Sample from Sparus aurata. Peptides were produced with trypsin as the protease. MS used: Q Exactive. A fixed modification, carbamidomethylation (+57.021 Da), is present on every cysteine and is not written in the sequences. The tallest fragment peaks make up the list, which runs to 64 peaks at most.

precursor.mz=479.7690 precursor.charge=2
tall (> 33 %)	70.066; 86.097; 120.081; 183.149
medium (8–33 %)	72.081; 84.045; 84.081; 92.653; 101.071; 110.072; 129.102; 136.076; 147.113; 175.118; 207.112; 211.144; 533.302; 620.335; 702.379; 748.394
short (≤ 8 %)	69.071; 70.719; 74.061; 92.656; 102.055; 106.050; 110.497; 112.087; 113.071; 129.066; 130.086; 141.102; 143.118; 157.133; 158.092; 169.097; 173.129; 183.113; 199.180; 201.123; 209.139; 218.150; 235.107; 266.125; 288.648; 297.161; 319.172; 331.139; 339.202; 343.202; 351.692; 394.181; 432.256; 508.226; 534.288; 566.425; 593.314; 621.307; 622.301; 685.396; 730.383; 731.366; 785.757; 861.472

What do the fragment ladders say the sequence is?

The precursor, m/z 479.7690 with charge state 2+, has neutral mass 957.523 Da.

y series, C-terminal end first, starting from the mass of water plus a proton (19.018):
y1 175.118: +156.100 = R
y3 319.172: +144.054 = a mass that would fit G + S
y4 432.256: +113.084 = L/I
y5 533.302: +101.046 = T
y6 620.335: +87.033 = S
y7 748.394: +128.059 = Q
y8 861.472: +113.078 = L/I
Remaining mass between the last y ion and MH+: 97.06 = P

The b ladder begins at 1.007 (a proton) and is read from the N-terminus:
b2 211.144: +210.137 = a mass that would fit L/I + P
b3 339.202: +128.058 = Q

The steps fix PLQSTL(144.054 Da)R, where a mass stands for residues that they leave open. Read L as L or I.

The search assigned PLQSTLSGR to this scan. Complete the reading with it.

Gap 144.054 -> SG (144.053)
Its calculated mass is 957.524 Da, and the precursor gives 957.523.

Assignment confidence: confident
Fragment matches: y_1 = 175.118, y_3 = 319.172, y_4 = 432.256, y_5 = 533.302, y_6 = 620.335, y_7 = 748.394, y_8 = 861.472, b_2 = 211.144, b_3 = 339.202, y_1-NH3 = 158.092, y_7-H2O = 730.383, y_7-NH3 = 731.366, a_2 = 183.149, int(LS-CO) = 173.129, int(LS-H2O) = 183.113, int(LS) = 201.123, P immonium = 70.066, T immonium = 74.061, Q-NH3 immonium = 84.045, L/I immonium = 86.097, Q immonium = 101.071, R-NH3 immonium = 112.087
Likely interfering peptide: GAHQNIIPASTGAAK, charge 3, m/z 479.26; its peaks: b_2 = 129.066, y_1 = 147.113, y_2 = 218.150, b_3 = 266.125, b_4 = 394.181, b_5 = 508.226, y_6 = 534.288, b_6 = 621.307, y_8 = 702.379